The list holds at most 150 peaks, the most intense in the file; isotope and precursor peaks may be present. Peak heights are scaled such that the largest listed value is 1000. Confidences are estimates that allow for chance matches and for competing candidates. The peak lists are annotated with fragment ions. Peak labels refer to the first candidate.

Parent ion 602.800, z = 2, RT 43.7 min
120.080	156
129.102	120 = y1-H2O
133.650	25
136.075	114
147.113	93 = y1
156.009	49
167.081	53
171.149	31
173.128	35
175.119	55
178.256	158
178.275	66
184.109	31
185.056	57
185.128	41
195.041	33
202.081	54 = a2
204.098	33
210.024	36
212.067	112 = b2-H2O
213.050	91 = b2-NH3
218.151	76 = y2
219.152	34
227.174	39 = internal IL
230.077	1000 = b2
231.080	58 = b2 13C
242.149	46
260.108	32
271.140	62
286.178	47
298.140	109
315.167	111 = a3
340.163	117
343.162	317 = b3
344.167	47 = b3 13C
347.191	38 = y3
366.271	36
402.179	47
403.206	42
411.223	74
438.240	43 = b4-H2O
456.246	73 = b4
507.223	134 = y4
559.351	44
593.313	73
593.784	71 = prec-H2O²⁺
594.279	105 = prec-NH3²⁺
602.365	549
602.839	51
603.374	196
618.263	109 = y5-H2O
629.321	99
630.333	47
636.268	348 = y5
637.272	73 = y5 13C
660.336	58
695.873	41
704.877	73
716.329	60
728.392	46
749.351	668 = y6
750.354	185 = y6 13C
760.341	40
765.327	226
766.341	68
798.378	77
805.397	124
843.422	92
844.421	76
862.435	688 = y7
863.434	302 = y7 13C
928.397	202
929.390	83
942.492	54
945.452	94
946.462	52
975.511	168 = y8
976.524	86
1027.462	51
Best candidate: DNILIEC(cam)EAK
Confidence: very strong, 99%
Elemental formula: C50H85N13O19S
Monoisotopic mass: 1203.5805 Da
Explained intensity: 54%
Protein's organism: Mus musculus

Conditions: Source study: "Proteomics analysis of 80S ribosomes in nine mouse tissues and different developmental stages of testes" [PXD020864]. Biological source: Mus musculus. The study profiles the protein composition of 80S monosomes purified from nine adult mouse tissues to look for tissue-specific ribosome heterogeneity. It also profiles testes at 1, 2, 3 and 4 weeks after birth to follow ribosome composition during testis development. Experimental condition: material: brain; time: adult; extract: 80S ribosome (monosome) proteins. enzyme=trypsin. The spectra come from Orbitrap Fusion Lumos, and fragmentation was by HCD.